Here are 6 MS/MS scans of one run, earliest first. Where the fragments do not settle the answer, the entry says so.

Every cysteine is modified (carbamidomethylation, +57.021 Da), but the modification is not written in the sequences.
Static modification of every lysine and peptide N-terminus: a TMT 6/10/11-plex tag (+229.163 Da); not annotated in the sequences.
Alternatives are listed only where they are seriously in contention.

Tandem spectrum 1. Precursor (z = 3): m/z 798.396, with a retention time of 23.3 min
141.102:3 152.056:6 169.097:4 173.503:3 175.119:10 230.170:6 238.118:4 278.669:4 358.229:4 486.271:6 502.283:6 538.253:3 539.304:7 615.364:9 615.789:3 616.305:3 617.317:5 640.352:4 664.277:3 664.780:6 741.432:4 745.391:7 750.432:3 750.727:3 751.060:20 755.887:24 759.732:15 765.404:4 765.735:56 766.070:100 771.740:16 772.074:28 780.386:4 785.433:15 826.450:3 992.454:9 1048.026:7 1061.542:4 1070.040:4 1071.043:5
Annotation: 766.07: precursor-H3PO4 3+ isotope | 765.74: precursor-H3PO4 3+ | 755.89: y_13 2+ | 785.43: b_6-H3PO4 | 175.12: y_1 | 615.36: b_4 | 539.30: y_4-NH3 | 230.17: whole tag | 502.28: b_3 | 486.27: y_8 2+ | 640.35: y_5-NH3 | 278.67: y_4 2+ | 358.23: b_1 | 826.45: y_7-NH3
Candidate sequences:
* QGSITS[Phospho]PQANEQSVTPQRR, likely
* QGSIT[Phospho]SPQANEQSVTPQRR, long shot
Same sequence; the site is what is uncertain.

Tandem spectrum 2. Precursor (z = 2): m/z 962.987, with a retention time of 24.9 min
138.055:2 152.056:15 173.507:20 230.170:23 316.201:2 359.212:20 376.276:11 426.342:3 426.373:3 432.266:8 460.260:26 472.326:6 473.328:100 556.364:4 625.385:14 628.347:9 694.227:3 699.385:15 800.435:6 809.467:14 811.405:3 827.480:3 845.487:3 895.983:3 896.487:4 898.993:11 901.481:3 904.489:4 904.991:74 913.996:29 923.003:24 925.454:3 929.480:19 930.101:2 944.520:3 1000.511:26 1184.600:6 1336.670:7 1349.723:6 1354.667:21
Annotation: 473.33: y_2 | 914.00: precursor-H3PO4 2+ | 1000.51: b_8 | 460.26: b_2 | 230.17: whole tag | 1354.67: b_12-H3PO4 | 359.21: b_1 | 929.48: b_7 | 699.39: b_5 | 376.28: y_1 | 628.35: b_4 | 432.27: a_2 | 1184.60: b_10 | 800.44: b_6 | 556.36: y_3-H3PO4 | 925.45: y_6 | 827.48: y_6-H3PO4 | 901.48: a_7
Candidate sequences:
* ETPAATEAPSST[Phospho]PK, very likely
* ETPAATEAPSS[Phospho]TPK, long shot
Same sequence; the site is what is uncertain.
Modifications: phosphorylation on T12

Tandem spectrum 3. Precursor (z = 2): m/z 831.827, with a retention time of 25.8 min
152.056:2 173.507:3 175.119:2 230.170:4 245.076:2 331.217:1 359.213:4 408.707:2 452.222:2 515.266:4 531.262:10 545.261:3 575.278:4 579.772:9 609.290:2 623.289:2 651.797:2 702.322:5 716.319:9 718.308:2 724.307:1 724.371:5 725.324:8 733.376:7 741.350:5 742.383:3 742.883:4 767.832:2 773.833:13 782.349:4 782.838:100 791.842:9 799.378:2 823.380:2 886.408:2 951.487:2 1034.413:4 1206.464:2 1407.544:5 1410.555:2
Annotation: 782.84: precursor-H3PO4 2+ | 531.26: b_3 | 579.77: b_8-H3PO4 2+ | 716.32: b_11-H3PO4 2+ | 230.17: whole tag | 1034.41: y_9-H3PO4 | 359.21: b_1 | 545.26: b_7 2+ | 886.41: b_6-NH3 | 651.80: b_10-H3PO4 2+ | 452.22: b_6 2+ | 623.29: b_9-H3PO4 2+ | 1206.46: y_11-H3PO4 | 245.08: y_2-H2O | 799.38: b_5-NH3 | 331.22: a_1
Candidate sequences:
* EGDRESWS[Phospho]SGED, very likely
Modifications: phosphorylation on S8

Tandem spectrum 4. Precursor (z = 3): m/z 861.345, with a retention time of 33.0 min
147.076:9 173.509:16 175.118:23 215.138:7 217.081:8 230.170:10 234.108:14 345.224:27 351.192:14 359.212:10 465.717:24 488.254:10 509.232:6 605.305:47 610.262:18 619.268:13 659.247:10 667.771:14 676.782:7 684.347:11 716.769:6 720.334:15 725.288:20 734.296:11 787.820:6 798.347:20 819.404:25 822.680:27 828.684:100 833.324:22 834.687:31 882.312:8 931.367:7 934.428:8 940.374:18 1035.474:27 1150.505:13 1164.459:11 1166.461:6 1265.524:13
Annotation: 828.68: precursor-H3PO4 3+ | 605.31: y_5 | 345.22: y_3 | 1035.47: y_9 | 819.40: y_7 | 465.72: b_6-H3PO4 2+ | 175.12: y_1 | 833.32: b_13-H3PO4 2+ | 725.29: b_11-H3PO4 2+ | 610.26: b_9-H3PO4 2+ | 940.37: b_15-H3PO4 2+ | 720.33: y_6 | 667.77: b_10-H3PO4 2+ | 351.19: b_4 2+ | 1265.52: y_11 | 1150.51: y_10 | 684.35: b_4-NH3 | 734.30: y_13 2+ | 659.25: b_9 2+ | 359.21: b_1 | 488.25: b_2 | 230.17: whole tag | 217.08: int DT | 934.43: y_8 | 882.31: b_13 2+ | 509.23: b_7-H3PO4 2+ | 716.77: b_10 2+
Candidate sequences:
* EEGRCS[Phospho]SSDDDTDVDMEGLR, very likely
* EEGRCSS[Phospho]SDDDTDVDMEGLR, long shot
Same sequence; the site is what is uncertain.
Modifications: phosphorylation on S6

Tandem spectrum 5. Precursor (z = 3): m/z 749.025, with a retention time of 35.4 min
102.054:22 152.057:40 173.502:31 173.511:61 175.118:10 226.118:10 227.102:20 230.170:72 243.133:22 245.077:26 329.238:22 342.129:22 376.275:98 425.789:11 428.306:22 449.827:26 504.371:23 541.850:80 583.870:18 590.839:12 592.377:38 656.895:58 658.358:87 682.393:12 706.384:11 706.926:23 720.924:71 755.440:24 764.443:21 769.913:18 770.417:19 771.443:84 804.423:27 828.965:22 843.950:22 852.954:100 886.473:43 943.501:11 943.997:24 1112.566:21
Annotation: 541.85: b_6-H3PO4 2+ | 230.17: whole tag | 720.92: b_9-H3PO4 2+ | 656.90: b_8-H3PO4 2+ | 886.47: b_12-H3PO4 2+ | 592.38: b_7-H3PO4 2+ | 804.42: b_10-H2O 2+ | 449.83: b_4 2+ | 245.08: y_2-NH3 | 944.00: b_13-H3PO4 2+ isotope | 828.97: b_11-H3PO4 2+ | 329.24: b_1 | 102.05: E immonium | 428.31: b_2 | 764.44: b_10-H3PO4 2+ | 770.42: b_9 2+ isotope | 769.91: b_9 2+ | 590.84: b_6 2+ | 943.50: b_13-H3PO4 2+
Candidate sequences:
* VVLKS[Phospho]DTEQSEDNNE, near certain
Modifications: phosphorylation on S5

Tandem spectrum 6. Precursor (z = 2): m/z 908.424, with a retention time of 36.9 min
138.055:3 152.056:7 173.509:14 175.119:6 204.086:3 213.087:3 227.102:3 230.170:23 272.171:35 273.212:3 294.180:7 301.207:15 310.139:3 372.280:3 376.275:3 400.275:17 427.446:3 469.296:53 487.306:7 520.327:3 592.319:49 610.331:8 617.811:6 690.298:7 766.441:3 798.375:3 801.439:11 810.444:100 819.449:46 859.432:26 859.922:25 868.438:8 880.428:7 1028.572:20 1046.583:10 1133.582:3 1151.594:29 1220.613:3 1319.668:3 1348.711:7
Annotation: 469.30: b_3-H3PO4 | 592.32: y_6-H3PO4 | 272.17: y_2 | 1151.59: y_11-H3PO4 | 859.43: precursor-H3PO4 2+ | 230.17: whole tag | 1028.57: b_8-H3PO4 | 400.28: b_2 | 301.21: b_1 | 880.43: b_6-H2O | 690.30: y_6 | 175.12: y_1 | 372.28: a_2 | 273.21: a_1
Candidate sequences:
* AVS[Phospho]PPHLDGPPS[Phospho]PR, very likely
Modifications: phosphorylation on S3 and phosphorylation on S12

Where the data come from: Sample from Homo sapiens. Experimental condition: material: pituitary tumour tissue; clinical group: non-functioning pituitary tumour; extract: TiO2 phosphopeptide enrichment; tmt channels: non-invasive/non-recurrent (126), invasive (127, 129), recurrent (130); fraction: bRPLC fraction 5. Digestion of the proteins employed trypsin. MS/MS on LTQ Orbitrap, fragmentation by HCD.